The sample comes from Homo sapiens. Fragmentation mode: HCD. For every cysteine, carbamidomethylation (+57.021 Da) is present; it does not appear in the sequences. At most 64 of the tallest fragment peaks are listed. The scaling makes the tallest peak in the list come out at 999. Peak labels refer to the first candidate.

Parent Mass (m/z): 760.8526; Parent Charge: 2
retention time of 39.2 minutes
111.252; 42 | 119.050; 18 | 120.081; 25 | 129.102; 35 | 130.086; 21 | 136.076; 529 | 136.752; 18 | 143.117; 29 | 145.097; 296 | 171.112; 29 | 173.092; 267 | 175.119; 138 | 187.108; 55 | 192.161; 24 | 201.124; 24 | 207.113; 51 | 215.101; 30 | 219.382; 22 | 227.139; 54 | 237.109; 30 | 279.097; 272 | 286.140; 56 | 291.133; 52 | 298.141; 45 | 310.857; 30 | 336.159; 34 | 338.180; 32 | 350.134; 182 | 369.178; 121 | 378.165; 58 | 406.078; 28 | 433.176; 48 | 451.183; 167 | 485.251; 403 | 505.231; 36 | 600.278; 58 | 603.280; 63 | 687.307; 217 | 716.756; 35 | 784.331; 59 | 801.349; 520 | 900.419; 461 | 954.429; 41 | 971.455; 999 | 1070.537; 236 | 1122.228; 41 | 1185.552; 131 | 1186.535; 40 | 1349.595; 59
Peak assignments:
y1 +R 175.119
y2 +Y 338.180
y3 +F 485.251
y4 +D 600.278
y5 +S 687.307
y6 +N 801.349
y7 +V 900.419
y8 +A 971.455
y9 +V 1070.537
y10 +D 1185.552
b2 +TA 173.092
b3 +Y 336.159
b4 +D 451.183
y6-NH3 784.331
y8-NH3 954.429
b4-H2O 433.176
b6-H2O 603.280
a2 145.097
int VA-CO 143.117
int VA 171.112
int DV-CO 187.108
int DV 215.101
int YD 279.097
int DVA 286.140
int AYD 350.134
int YDV 378.165
F immonium 120.081
Y immonium 136.076
Sequence: TAYDVAVNSDFYR
P(correct): 0.99
Modifications: none
Chemical formula: C68H97N17O23
Error: -2.4 ppm
Intensity explained: 87%
Bonds covered: 11 of 12
Source protein: PIH1 domain-containing protein 1 (PIH1D1, Q9NWS0)
Protein positions: 118-130
Organism: Homo sapiens
Observed mass: 1519.691 Da
Residues whose order the peaks leave open: T1-A2